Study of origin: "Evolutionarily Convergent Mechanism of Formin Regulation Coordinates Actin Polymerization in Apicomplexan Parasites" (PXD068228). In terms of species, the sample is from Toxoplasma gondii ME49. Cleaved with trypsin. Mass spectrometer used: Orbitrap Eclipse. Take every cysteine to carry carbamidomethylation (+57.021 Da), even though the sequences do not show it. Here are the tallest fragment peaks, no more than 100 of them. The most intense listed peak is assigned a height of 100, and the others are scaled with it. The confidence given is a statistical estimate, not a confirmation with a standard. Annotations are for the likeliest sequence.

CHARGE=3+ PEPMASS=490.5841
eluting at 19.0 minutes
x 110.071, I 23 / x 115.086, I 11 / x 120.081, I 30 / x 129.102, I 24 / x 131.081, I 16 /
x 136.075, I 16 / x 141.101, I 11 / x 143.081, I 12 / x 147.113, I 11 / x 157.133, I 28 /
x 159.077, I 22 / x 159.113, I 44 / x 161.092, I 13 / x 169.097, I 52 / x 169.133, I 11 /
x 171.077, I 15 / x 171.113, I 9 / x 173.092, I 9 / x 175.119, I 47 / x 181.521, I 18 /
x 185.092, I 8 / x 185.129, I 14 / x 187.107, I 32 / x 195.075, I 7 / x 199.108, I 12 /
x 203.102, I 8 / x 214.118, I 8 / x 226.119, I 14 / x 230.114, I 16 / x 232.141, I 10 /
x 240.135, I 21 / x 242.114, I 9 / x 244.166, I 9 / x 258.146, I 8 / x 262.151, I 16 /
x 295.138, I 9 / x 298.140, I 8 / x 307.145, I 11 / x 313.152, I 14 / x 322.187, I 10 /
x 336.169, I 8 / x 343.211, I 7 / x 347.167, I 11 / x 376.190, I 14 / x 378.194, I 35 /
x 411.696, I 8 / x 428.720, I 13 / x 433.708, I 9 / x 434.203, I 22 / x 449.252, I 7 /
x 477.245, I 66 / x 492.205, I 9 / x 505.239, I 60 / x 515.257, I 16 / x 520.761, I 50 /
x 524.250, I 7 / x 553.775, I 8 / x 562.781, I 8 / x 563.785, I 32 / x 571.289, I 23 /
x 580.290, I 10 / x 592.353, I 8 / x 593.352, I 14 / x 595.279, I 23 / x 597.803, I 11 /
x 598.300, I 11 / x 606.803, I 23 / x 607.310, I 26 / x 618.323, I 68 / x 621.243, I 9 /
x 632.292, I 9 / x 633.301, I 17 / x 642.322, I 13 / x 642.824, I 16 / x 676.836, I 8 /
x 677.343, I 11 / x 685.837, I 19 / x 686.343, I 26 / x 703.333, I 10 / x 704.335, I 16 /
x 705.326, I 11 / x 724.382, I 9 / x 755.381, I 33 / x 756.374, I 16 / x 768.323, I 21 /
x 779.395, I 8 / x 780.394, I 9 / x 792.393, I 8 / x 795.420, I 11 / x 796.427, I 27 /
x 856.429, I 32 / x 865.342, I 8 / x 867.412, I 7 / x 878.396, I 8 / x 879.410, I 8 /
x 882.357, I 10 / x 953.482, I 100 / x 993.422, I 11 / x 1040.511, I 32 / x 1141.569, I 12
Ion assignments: 175.119 y1, 347.167 y3, 434.203 y4, 505.239 y5, 618.323 y6, 755.381 y7, 378.194 y7 2+, 856.429 y8, 428.720 y8 2+, 953.482 y9, 477.245 y9 2+, 1040.511 y10, 520.761 y10 2+, 1141.569 y11, 571.289 y11 2+, 606.803 y12 2+, 642.322 y13 2+, 685.837 y14 2+, 187.107 b2, 258.146 b3, 597.803 y12-H2O 2+, 676.836 y14-H2O 2+, 169.097 b2-H2O, 240.135 b3-H2O, 159.113 a2, 115.086 internal AA-CO, 131.081 internal SA-CO, 143.081 internal AA, 157.133 internal LA-CO, 159.077 internal SA, 171.113 internal PT-CO, 173.092 internal AT, 185.092 internal SP, 185.129 internal LA, 199.108 internal PT, 230.114 internal SAA, 322.187 internal HLA, 336.169 internal PTH, 449.252 internal PTHL, 110.071 imm. H, 598.300 y12-H2O 2+ 13C, 607.310 y12 2+ 13C, 642.824 y13 2+ 13C, 677.343 y14-H2O 2+ 13C, 686.343 y14 2+ 13C
Possible identities:
  VSAATSPTHLASGDR	0.99
Molecular formula: C60H100N20O23
Calculated mass: 1468.7270 Da
Mass error: +2.3 ppm
Intensity explained: 63%
Protein match: NUP210 Ig-like domain-containing protein (TGME49_297745, S8GJZ6)
Organism: Toxoplasma gondii
Order not fixed by the main ion series: G13-D14